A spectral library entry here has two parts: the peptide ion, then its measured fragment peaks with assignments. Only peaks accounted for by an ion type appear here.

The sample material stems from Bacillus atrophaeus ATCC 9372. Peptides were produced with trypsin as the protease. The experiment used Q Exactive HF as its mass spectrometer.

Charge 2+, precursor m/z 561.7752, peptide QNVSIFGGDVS
84.045 : 17% [Imm-Q-NH3]
86.097 : 100% [Imm-L/I]
88.040 : 17% [y1-H2O]
106.050 : 37% [y1]
115.050 : 12% [internal-GG]
120.081 : 65% [Imm-F]
187.107 : 25% [y2-H2O]
201.124 : 15% [internal-SI]
205.098 : 10% [internal-FG]
205.118 : 30% [y2]
215.102 : 11% [internal-DV]
226.082 : 13% [b2-NH3]
230.077 : 57% [internal-GGD]
243.108 : 33% [b2]
262.116 : 11% [internal-FGG]
283.140 : 21% [internal-NVS-H2O]
301.150 : 32% [internal-NVS]
324.166 : 12% [b3-H2O]
325.152 : 30% [b3-NH3]
329.144 : 26% [internal-GGDV]
342.177 : 59% [b3]
377.144 : 86% [internal-FGGD]
411.197 : 24% [b4-H2O]
412.187 : 14% [b4-NH3]
429.209 : 28% [b4]
524.282 : 69% [b5-H2O]
525.268 : 26% [b5-NH3]
542.290 : 25% [b5]
671.348 : 15% [b6-H2O]
672.340 : 22% [b6-NH3]
900.422 : 35% [b9-H2O]
918.426 : 25% [b9]
Probability: 99%

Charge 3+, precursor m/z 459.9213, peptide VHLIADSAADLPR
175.119 : 47% [y1]
237.133 : 34% [b2]
350.217 : 49% [b3]
385.253 : 73% [y3]
435.268 : 55% [internal-HLIA]
500.281 : 100% [y4]
534.338 : 65% [b5]
571.317 : 91% [y5]
718.386 : 28% [b7-H2O]
807.429 : 34% [b8]
Probability: 99%

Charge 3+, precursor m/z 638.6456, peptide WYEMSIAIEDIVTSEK
136.076 : 12% [Imm-Y]
147.112 : 16% [y1]
157.133 : 25% [internal-IA-CO]
159.091 : 23% [Imm-W]
173.129 : 9% [internal-SI-CO]
185.128 : 13% [internal-IA]
201.123 : 20% [internal-SI]
215.138 : 11% [internal-IE-CO]
217.082 : 6% [internal-SE]
227.065 : 8% [internal-ED-H2O]
229.117 : 9% [internal-DI]
243.134 : 15% [internal-IE]
245.076 : 12% [internal-ED]
258.146 : 15% [y2-H2O]
276.155 : 8% [y2]
293.112 : 16% [internal-YE]
322.154 : 19% [a2]
350.150 : 11% [b2]
358.160 : 20% [internal-IED]
363.186 : 41% [y3]
424.152 : 7% [internal-YEM]
446.220 : 7% [y4-H2O]
464.234 : 82% [y4]
479.192 : 23% [b3]
563.302 : 75% [y5]
676.387 : 34% [y6]
679.251 : 14% [b5-H2O]
697.265 : 11% [b5]
791.413 : 90% [y7]
810.346 : 12% [b6]
863.369 : 10% [b7-H2O]
881.390 : 13% [b7]
902.445 : 22% [y8-H2O]
920.456 : 100% [y8]
1033.539 : 29% [y9]
1104.578 : 13% [y10]
Probability: 99%